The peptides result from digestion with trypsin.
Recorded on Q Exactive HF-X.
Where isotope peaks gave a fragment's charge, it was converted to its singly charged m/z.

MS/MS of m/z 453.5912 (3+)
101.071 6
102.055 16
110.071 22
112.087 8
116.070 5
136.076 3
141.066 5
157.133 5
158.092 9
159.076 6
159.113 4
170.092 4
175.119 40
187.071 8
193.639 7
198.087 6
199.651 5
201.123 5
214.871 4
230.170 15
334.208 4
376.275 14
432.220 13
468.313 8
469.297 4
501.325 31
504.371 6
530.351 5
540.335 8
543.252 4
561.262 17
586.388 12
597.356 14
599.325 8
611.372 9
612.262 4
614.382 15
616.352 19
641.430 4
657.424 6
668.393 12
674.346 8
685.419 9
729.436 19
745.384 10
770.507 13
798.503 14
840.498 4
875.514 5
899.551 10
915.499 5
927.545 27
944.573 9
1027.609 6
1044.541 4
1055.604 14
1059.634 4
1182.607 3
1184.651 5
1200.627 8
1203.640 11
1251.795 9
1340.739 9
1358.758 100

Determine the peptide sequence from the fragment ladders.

In neutral form, the 3+ precursor at m/z 453.5912 has a mass of 1357.752 Da.

y series, C-terminal residue first, counted from water plus a proton (19.018):
y1 175.119: +156.101 = R
y3 432.220: +257.101 = tentatively A + W, or C(+57.02) + P, or E + Q, order unknown
y4 561.262: +129.042 = E
y5 674.346: +113.084 = L/I
y6 745.384: +71.038 = A
From the final y ion to the whole peptide (MH+): 613.38 = an unresolved gap

The b series goes from the N-terminus, and its starting value is a proton (1.007):
b(n) 614.382: +613.375 = an unresolved gap
b(n) 685.419: +71.037 = A
b(n) 798.503: +113.084 = L/I
b(n) 927.545: +129.042 = E
b(n) 1055.604: +128.059 = Q
b(n) 1184.651: +129.047 = E
What remains between the final b ion and the whole peptide (MH+, less water)? 156.10 = R

Combined: (613.375 Da)ALEQER. These steps give only the mass of each gap. L is written for L/I.

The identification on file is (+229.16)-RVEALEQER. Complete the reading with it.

613.375 = (+229.16)-RVE (calculated 613.375)
Total: 1357.752 Da calculated, 1357.752 Da from the precursor.

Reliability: very strong, 99%
Annotated peaks: [(175.119, "y1"), (432.220, "y3"), (561.262, "y4"), (674.346, "y5"), (745.384, "y6"), (193.639, "b1 2+"), (614.382, "b3"), (685.419, "b4"), (798.503, "b5"), (927.545, "b6"), (1055.604, "b7"), (1184.651, "b8"), (158.092, "y1-NH3"), (543.252, "y4-H2O"), (468.313, "b2-NH3"), (597.356, "b3-NH3"), (668.393, "b4-NH3"), (334.208, "b4-H2O 2+"), (586.388, "a3"), (657.424, "a4"), (770.507, "a5"), (899.551, "a6"), (1027.609, "a7"), (1358.758, "prec"), (101.071, "imm(Q)"), (102.055, "imm(E)"), (112.087, "imm(R-NH3)"), (230.170, "tag ion")]